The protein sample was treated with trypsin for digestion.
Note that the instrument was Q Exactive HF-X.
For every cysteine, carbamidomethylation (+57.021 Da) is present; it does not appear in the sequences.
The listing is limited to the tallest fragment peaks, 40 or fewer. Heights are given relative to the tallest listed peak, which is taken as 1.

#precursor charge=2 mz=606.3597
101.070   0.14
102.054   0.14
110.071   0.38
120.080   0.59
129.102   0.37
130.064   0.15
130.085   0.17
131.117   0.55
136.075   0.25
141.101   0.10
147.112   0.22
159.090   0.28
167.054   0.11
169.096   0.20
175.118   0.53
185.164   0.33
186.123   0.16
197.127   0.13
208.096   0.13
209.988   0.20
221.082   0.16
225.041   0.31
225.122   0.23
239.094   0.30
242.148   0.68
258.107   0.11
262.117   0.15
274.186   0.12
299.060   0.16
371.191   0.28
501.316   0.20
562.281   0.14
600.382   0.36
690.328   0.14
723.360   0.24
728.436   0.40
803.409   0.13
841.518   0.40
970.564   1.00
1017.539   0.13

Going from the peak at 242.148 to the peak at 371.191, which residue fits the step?
Difference 129.043, in line with glutamate (E) (residue mass 129.043).

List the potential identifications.
#1 LQELQVNLVR, probability 99%

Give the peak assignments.
175.118 y1 +R; 274.186 y2 +V; 501.316 y4 +NL; 600.382 y5 +V; 728.436 y6 +Q; 841.518 y7 +L; 970.564 y8 +E; 242.148 b2 +LQ; 371.191 b3 +E; 225.122 b2-NH3; 101.070 Imm-Q; 102.054 Imm-E

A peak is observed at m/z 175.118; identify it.
Peak at m/z 175.118, assigned y1: the last residue (R), charge 1+.

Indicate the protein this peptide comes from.
Histidine ammonia-lyase (Hal, P35492), residues 183 to 192.